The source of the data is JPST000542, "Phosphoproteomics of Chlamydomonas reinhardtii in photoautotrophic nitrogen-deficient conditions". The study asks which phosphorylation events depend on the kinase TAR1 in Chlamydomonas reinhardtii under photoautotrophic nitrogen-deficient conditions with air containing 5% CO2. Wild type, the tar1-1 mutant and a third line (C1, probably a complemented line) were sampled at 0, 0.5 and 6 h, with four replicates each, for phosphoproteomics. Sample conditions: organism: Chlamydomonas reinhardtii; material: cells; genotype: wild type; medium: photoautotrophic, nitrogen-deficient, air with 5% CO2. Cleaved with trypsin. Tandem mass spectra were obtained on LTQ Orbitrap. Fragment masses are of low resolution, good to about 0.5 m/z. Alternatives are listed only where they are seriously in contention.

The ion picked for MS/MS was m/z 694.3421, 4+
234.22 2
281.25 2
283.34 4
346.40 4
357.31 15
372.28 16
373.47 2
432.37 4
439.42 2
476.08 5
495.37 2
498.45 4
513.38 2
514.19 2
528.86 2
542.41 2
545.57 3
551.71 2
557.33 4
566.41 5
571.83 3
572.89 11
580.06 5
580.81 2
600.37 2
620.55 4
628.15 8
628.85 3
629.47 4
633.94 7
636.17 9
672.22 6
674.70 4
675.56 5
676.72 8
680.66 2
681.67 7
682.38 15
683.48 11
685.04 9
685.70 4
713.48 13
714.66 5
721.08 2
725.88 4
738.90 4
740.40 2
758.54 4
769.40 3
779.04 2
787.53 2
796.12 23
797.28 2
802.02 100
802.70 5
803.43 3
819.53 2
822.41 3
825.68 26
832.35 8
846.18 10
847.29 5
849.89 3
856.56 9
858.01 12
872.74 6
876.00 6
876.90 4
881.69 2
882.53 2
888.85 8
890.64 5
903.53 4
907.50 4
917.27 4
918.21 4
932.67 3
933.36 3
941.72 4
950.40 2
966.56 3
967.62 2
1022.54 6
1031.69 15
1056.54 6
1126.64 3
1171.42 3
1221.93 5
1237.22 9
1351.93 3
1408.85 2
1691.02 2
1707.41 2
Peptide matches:
1) SAAAAPPPPSNVAQS[Phospho]PQKPGQPPSTPSK (confidence 99%)
Formula: C117H189N34O42P; Calculated monoisotopic mass: 2773.3436 Da; Share of listed intensity explained: 40%; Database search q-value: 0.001; Neutral mass: 2773.339 Da; Order taken from the database: S1-A4, P6-N11, S15-Q21, P22-S24, T25-P26, S27-K28
Assigned peaks: 234.22 (y2), 432.37 (y4), 357.31 (y7^2), 758.54 (y14^2), 822.41 (y15^2), 858.01 (y16^2), 907.50 (y17^2), 802.02 (y23^3), 825.68 (y24^3), 372.28 (b5), 1031.69 (b21^2), 713.48 (y7 or b16-98^2), 796.12 (y23-18^3 or y23-17^3), 373.47 (b5+i)